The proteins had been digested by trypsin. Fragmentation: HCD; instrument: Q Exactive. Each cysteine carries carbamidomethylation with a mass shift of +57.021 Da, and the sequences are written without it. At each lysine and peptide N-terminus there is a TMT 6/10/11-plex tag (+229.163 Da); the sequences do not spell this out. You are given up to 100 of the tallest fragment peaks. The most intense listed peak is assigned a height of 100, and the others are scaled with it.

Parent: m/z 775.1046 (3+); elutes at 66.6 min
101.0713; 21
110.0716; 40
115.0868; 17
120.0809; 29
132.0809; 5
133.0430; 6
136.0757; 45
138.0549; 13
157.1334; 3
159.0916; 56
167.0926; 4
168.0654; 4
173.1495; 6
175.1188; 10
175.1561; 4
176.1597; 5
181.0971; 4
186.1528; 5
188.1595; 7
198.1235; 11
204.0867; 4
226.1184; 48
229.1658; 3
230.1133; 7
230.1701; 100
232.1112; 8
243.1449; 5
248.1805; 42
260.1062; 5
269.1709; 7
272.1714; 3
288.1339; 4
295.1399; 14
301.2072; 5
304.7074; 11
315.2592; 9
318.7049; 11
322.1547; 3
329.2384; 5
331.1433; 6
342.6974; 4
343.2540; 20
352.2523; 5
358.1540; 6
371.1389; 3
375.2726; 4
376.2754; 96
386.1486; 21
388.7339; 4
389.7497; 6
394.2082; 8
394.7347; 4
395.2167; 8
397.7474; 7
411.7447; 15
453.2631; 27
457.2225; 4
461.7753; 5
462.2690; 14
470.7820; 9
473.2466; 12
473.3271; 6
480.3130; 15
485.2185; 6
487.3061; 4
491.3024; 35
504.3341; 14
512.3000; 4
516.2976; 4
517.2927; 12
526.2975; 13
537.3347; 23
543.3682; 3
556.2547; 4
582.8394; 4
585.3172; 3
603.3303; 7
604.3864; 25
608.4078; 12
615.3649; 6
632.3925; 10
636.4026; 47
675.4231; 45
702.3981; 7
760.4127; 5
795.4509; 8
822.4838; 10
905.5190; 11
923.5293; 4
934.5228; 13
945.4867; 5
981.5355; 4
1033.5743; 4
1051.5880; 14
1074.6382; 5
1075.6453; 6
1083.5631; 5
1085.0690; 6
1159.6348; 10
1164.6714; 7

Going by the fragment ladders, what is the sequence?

In neutral form, the 3+ precursor at m/z 775.1046 has a mass of 2322.292 Da.

y series read C-terminus first; origin at water plus a proton (19.018):
y1 376.2754: +357.2576 = K(+229.16)
y2 491.3024: +115.0270 = D
y3 604.3864: +113.0840 = L/I
y4 675.4231: +71.0367 = A
y6 934.5228: +259.0997 = tentatively C(+57.02) + V, or M + Q, order unknown
y8 1159.6348: +225.1120 = tentatively P + Q, order unknown
Final y -> MH+: 1163.66 = a stretch that the mass alone does not identify

b ions: N-terminus first, starting mass one proton (1.007):
b1 343.2540: +342.2467 = L/I with the terminal +229.16
b2 480.3130: +137.0590 = H
b3 537.3347: +57.0217 = G
b4 636.4026: +99.0679 = V
b5 822.4838: +186.0812 = W
b6 923.5293: +101.0455 = T
b7 1051.5880: +128.0587 = Q
b8 1164.6714: +113.0834 = L/I

What the steps support is LHGVWTQL(225.1120 Da)(259.0997 Da)ALDK; they leave the rest open. Mass does not tell L from I, so L stands for either.

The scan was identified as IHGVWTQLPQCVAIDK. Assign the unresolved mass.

Gap 225.1120 -> PQ (225.111)
Gap 259.0997 -> C(+57.02)V (259.099)
Peptide mass: 2322.292 Da (calculated).

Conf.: 99%
Explained peaks:
230.17  tag ion
376.28  y1
159.09  Imm-W
226.12  PQ internal
636.40  b4
675.42  y4
110.07  Imm-H
491.30  y2
453.26  b6-H2O^2+
604.39  y3
537.33  b3
386.15  PQC internal
101.07  Imm-Q
343.25  b1
480.31  b2
411.74  b5^2+
1051.59  b7
462.27  b6^2+
934.52  y6
526.30  b7^2+
517.29  b7-H2O^2+
608.41  a4
905.52  b6-H2O
318.70  b4^2+
198.12  PQ-CO internal
822.48  b5
1159.63  y8
315.26  a1
232.11  CV-CO internal
269.17  b3^2+
1164.67  b8
230.11  TQ internal
331.14  CVA internal
133.04  Imm-C(cam)
485.22  PQCV internal
260.11  CV internal
582.84  b8^2+
556.25  PQCVA internal
1033.57  b7-H2O
923.53  b6
288.13  WT internal